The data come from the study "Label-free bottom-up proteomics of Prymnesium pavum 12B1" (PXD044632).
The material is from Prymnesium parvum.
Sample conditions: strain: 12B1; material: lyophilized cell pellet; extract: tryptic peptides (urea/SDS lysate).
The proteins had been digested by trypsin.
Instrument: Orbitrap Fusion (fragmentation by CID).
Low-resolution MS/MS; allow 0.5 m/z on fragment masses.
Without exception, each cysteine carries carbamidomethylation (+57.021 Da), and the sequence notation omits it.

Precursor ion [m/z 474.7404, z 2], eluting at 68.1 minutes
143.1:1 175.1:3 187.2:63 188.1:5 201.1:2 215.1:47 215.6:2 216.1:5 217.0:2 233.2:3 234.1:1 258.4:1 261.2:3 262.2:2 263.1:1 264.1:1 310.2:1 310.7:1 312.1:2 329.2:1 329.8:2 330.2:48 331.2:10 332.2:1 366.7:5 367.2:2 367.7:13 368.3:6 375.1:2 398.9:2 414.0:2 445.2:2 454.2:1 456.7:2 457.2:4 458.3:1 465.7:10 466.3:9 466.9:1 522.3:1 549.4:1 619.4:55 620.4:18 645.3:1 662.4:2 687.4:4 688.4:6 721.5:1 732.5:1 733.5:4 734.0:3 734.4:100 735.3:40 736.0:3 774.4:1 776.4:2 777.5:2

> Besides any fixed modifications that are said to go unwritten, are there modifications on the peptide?
No modifications to list.

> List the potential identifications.
TLDPFAER [near certain]

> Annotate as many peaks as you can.
y1 175.1, y3 375.1, y5 619.4, y6 734.4, y6²⁺ 367.7, b2 215.1, b3 330.2, a2 187.2, parent-H2O²⁺ 465.7, y5 M+1 620.4, y6 M+1 735.3

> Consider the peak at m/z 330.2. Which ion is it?
m/z 330.2 represents b3, namely the first 3 residues (TLD), charge 1+.